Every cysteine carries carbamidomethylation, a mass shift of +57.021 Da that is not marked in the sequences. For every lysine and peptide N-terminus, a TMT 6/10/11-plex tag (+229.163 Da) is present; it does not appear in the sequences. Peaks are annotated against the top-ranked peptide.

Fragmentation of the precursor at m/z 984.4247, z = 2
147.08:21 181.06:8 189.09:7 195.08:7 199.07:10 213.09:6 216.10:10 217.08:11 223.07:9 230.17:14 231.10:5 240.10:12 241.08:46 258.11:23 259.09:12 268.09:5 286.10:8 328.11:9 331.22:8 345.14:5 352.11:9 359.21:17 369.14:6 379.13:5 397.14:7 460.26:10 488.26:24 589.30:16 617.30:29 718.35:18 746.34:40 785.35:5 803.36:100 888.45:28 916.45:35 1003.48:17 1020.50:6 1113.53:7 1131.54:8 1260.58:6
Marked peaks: 147.08 [y1 +Q] | 359.21 [b1 +E] | 488.26 [b2 +E] | 617.30 [b3 +E] | 746.34 [b4 +E] | 803.36 [b5 +G] | 916.45 [b6 +I] | 1003.48 [b7 +S] | 1131.54 [b8 +Q] | 1260.58 [b9 +E] | 258.11 [y2-H2O] | 259.09 [y2-NH3] | 785.35 [b5-H2O] | 1113.53 [b8-H2O] | 331.22 [a1] | 460.26 [a2] | 589.30 [a3] | 718.35 [a4] | 888.45 [a6] | 189.09 [ES-CO internal] | 199.07 [ES-H2O internal] | 216.10 [SQ internal] | 217.08 [ES internal] | 345.14 [SQE internal] | 230.17 [tag ion]
Proposed peptide: EEEEGISQESSEEEQ, probability 99%
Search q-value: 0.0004
From protein: High mobility group protein HMG-I/HMG-Y (Hmga1, Q8K585)
Position in protein: 93-107
Protein's organism: Rattus norvegicus
Residues the ladder does not order: S10-E14

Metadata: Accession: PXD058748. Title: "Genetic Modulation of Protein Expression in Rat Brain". The biological source of the sample is Rattus norvegicus. Sample details: material: whole brain. Peptides were generated by digestion with trypsin. Mass spectrometer Orbitrap Fusion, fragmentation HCD.